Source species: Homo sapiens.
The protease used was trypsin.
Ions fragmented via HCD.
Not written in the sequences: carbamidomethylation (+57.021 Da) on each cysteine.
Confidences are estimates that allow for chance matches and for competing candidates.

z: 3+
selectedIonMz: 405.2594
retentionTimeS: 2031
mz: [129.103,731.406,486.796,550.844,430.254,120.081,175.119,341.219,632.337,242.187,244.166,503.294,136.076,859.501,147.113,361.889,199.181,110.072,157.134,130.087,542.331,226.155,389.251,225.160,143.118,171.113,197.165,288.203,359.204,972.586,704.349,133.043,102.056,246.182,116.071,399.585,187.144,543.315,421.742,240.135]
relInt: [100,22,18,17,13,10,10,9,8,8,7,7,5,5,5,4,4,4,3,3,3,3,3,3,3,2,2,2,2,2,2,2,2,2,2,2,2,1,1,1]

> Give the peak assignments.
175.119 y(1) +R, 288.203 y(2) +I, 389.251 y(3) +T, 503.294 y(4) +N, 632.337 y(5) +E, 731.406 y(6) +V, 859.501 y(7) +K, 430.254 y(7)^2, 972.586 y(8) +L, 486.796 y(8)^2, 550.844 y(9)^2 +K, 242.187 b(2) +LK, 421.742 y(7)-NH3^2, 542.331 y(9)-NH3^2, 225.160 b(2)-NH3, 399.585 parent-NH3^3, 102.056 immonium E

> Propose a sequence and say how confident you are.
LKLKVENTIR 0.99

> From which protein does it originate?
RNA polymerase-associated protein LEO1 (LEO1, Q8WVC0), residues 412 to 421.

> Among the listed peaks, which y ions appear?
y1, y2, y3, y4, y5, y6, y7, y8 and y9.

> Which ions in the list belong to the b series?
b2.

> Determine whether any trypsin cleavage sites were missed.
The number of missed sites is 2: after K2 and K4.